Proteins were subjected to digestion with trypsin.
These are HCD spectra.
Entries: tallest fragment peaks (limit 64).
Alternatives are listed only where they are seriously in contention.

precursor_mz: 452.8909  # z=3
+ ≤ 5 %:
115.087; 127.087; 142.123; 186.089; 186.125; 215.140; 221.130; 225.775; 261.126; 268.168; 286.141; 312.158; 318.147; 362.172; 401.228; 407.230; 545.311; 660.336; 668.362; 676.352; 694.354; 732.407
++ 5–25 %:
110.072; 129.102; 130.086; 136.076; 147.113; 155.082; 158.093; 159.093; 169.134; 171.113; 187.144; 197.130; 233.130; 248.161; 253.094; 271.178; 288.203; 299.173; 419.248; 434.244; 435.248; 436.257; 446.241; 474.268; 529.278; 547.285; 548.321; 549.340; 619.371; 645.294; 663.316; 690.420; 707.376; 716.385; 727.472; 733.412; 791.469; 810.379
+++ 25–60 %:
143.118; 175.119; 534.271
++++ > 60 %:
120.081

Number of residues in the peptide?
The peptide has 11 residues.

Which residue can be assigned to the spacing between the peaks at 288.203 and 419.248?
The match is methionine (M): gap 131.045, residue mass 131.040.

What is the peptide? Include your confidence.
{"KGPYTFEDMIR": 0.99}

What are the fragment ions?
120.081: immonium F | 175.119: y(1) | 534.271: y(4) | 663.316: y(5) | 419.248: y(3) | 529.278: b(5)-H2O | 288.203: y(2) | 136.076: immonium Y | 645.294: y(5)-H2O | 547.285: b(5) | 158.093: y(1)-NH3 | 446.241: b(4) | 155.082: internal GP | 810.379: y(6) | 233.130: internal PY-CO | 271.178: y(2)-NH3 | 676.352: b(6)-H2O | 186.125: b(2) | 127.087: internal GP-CO | 261.126: internal PY | 362.172: internal PYT | 694.354: b(6) | 318.147: internal GPY